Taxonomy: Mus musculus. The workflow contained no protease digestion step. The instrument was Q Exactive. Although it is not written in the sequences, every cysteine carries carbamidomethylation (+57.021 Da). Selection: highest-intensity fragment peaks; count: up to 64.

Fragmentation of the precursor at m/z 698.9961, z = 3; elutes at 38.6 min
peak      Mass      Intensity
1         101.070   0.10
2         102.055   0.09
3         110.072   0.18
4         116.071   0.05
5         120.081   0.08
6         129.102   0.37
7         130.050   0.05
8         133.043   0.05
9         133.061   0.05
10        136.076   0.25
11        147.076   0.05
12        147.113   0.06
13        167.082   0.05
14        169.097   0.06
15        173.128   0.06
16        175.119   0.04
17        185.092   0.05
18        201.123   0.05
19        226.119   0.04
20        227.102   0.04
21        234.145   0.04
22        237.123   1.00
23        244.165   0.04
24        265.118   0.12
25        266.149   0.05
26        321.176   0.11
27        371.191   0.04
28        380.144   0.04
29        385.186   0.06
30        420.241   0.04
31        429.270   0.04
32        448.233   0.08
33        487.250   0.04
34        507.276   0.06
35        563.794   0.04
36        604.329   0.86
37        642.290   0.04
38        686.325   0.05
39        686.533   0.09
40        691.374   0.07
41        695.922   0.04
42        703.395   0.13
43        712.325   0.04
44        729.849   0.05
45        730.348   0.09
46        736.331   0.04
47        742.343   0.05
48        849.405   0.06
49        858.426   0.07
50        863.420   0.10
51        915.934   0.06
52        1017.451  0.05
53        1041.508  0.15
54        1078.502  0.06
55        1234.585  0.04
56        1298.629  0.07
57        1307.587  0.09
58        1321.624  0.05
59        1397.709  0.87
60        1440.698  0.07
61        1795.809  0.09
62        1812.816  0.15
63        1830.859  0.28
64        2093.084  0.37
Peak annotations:
ion	m/z
imm H	110.072
y1-H2O	129.102
imm C(cam)	133.043
imm Y	136.076
y1	147.113
internal PS-H2O	167.082
internal PS	185.092
y2	234.145
a2	237.123
b2	265.118
y3	321.176
internal PSVS	371.191
b3	380.144
y4	420.241
y5	507.276
y6	604.329
y7	703.395
y14++	729.849
y14++ isotope	730.348
y17-H2O++	849.405
y17++	858.426
y8	863.420
y18++	915.934
b10	1017.451
y10	1078.502
y12	1234.585
y13	1321.624
y14-H2O	1440.698
y18	1830.859
Best candidate: TYDSGIHSGVNTCVPSVSSK
Chance of being right: 0.99
Mods: only the fixed ones
Mass error: -1.1 ppm
Intensity explained: 57%
Backbone bonds with an ion: 14 of 19
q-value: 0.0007
Protein's organism: Mus musculus
Measured neutral mass: 2093.966 Da
Stretches of unproven order: T1-Y2, S4-I6, G9-V10, N11-T12